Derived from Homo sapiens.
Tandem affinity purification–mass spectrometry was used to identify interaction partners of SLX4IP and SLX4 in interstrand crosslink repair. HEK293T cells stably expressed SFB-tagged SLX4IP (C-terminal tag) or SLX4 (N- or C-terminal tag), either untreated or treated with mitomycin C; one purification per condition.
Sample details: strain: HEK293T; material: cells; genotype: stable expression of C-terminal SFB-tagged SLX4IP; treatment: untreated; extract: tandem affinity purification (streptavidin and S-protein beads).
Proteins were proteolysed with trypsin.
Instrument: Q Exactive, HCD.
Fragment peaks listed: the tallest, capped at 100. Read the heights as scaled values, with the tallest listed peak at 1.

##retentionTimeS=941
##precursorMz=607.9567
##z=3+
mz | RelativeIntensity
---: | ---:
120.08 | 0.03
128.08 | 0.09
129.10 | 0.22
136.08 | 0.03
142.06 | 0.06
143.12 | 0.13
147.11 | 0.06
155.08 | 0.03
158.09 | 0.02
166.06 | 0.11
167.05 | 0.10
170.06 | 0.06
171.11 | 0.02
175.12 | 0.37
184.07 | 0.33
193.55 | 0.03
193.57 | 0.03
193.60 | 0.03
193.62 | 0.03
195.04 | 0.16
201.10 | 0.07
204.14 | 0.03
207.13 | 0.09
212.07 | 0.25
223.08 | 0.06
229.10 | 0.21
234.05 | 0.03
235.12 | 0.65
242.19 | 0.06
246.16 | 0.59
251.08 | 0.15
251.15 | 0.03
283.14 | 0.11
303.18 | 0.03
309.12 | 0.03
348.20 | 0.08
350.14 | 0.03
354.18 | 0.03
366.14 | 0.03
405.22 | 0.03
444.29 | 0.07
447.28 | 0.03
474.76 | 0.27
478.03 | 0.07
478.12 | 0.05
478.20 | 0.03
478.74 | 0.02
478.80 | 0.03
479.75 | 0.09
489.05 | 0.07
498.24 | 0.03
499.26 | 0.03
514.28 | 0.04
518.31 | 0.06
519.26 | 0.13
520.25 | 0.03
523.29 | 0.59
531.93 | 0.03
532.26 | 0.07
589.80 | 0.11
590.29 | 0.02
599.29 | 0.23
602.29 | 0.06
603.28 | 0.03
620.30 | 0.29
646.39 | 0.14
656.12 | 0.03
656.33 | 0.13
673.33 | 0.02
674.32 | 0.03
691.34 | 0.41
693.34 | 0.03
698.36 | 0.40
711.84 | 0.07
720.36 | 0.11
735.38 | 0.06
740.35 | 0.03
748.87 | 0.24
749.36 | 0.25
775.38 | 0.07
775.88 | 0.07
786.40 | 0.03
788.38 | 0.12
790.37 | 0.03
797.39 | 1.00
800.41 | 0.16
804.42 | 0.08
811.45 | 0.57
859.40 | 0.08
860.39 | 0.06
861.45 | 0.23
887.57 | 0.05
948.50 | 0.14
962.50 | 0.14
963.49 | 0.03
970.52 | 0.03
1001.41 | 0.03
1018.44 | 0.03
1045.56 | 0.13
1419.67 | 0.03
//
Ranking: no confident match
Measured neutral mass: 1820.848 Da